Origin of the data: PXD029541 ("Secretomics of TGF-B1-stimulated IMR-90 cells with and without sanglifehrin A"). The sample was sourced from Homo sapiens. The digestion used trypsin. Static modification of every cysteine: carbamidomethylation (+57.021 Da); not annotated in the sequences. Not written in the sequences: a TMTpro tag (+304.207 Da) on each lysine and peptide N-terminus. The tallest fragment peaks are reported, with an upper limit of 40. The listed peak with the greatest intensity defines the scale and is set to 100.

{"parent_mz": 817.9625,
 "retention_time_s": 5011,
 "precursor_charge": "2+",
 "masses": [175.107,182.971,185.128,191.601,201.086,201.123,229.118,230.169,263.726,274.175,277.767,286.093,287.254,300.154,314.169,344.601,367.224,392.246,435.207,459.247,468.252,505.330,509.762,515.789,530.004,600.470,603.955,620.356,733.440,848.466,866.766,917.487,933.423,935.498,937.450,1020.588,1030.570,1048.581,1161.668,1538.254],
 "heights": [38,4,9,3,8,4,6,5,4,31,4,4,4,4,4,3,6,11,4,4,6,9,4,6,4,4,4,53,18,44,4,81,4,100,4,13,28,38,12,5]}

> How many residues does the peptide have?
Number of residues: 12.

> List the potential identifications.
SLDLDSIIAEVR (high)

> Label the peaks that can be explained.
{"185.128": "internal IA", "201.086": "internal AE", "201.123": "internal SI", "229.118": "internal LD", "300.154": "internal AEV", "314.169": "internal IAE", "392.246": "b1", "505.330": "b2", "620.356": "b3", "733.440": "b4", "848.466": "b5", "917.487": "b6-18", "935.498": "b6", "1020.588": "a7", "1030.570": "b7-18", "1048.581": "b7", "1161.668": "b8"}

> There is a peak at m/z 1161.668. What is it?
m/z 1161.668 is labelled b8, which refers to the first 8 residues (SLDLDSII), charge 1+.

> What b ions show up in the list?
b1, b2, b3, b4, b5, b6, b7 and b8.